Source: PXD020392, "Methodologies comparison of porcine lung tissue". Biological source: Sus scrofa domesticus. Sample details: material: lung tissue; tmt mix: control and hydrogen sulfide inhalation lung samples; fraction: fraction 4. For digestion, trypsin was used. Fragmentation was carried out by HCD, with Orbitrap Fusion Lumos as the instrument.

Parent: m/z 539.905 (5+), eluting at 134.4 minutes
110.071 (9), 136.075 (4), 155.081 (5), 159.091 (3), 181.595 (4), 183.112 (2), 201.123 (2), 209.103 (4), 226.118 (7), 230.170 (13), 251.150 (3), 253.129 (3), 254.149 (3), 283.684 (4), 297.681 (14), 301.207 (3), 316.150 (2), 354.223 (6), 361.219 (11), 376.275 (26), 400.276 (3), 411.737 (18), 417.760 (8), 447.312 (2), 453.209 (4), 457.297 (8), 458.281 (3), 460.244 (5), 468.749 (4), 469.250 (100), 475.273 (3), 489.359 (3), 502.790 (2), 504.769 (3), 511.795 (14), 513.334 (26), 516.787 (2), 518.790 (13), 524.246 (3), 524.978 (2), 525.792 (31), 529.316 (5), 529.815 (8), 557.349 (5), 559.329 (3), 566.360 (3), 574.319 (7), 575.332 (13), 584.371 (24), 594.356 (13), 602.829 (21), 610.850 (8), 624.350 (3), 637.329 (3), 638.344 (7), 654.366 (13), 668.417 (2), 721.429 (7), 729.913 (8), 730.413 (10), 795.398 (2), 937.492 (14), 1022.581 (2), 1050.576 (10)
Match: (+229.16)-AVGHLDDLPGALSALSDLHAHK(+229.16) 0.99
Chemical formula: C114[13C]8H197N31[15N]2O35; Monoisotopic mass: 2694.4859 Da; Intensity explained: 82%; Bond coverage: 21 of 21; Neutral mass: 2694.489 Da
Marked peaks:
y1	376.275
y2	513.334
y3	584.371
y4	721.429
y4(2+)	361.219
y5(2+)	417.760
y6(2+)	475.273
y7(2+)	518.790
y8(2+)	575.332
y9(2+)	610.850
y10(2+)	654.366
b1	301.207
b2	400.276
b3	457.297
b4	594.356
b4(2+)	297.681
b5(2+)	354.223
b6(2+)	411.737
b7	937.492
b7(2+)	469.250
b8	1050.576
b8(2+)	525.792
b9(2+)	574.319
b10(2+)	602.829
b11(2+)	638.344
y3-H2O	566.360
b7-H2O(2+)	460.244
b8-H2O(2+)	516.787
a8	1022.581
int(PG)	155.081
int(LS-H2O)	183.112
int(LS)	201.123
int(HA)	209.103
int(PGA)	226.118
int(HL)	251.150
int(LSD)	316.150
int(SDLH)	453.209
H immonium	110.071
whole tag	230.170